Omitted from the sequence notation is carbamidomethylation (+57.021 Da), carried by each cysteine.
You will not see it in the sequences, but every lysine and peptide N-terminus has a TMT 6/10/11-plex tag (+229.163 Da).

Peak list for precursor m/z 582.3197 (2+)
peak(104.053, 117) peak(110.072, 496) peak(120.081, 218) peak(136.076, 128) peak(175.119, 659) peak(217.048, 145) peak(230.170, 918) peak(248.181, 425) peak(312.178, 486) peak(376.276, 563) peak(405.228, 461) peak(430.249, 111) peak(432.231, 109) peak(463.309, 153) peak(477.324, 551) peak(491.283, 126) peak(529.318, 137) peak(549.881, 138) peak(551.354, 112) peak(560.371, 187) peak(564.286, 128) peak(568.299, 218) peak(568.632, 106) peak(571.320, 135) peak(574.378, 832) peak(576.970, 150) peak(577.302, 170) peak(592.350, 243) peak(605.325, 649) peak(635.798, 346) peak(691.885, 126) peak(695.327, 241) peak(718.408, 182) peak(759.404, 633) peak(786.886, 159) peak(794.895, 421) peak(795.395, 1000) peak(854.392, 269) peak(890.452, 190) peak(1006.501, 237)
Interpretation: AEITDMVR
Confidence: 0.99
Next best: none close
Modifications: only the fixed ones | Monoisotopic mass: 1162.6219 Da | Precursor error: +2.5 ppm | Explained intensity: 24% | Backbone bonds with an ion: 4 of 7 | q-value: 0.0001 | From protein: Type II inositol 1,4,5-trisphosphate 5-phosphatase (Inpp5b, D4A2N2) | Residues: 299-306 | Protein's organism: Rattus norvegicus | Observed mass: 1162.625 Da | Order not shown by the fragments: A1-E2, I3-D5
Peak annotations: 104.05 -> imm M, 175.12 -> y1, 230.17 -> whole tag, 405.23 -> y3, 430.25 -> b2, 759.40 -> b5, 890.45 -> b6

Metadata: Sample organism: Rattus norvegicus. Experimental condition: material: adenohypophysis; multiplexed conditions: negative control and GnRH (gonadorelin) treated. Proteolysis was carried out with trypsin. Acquired on Q Exactive HF with HCD.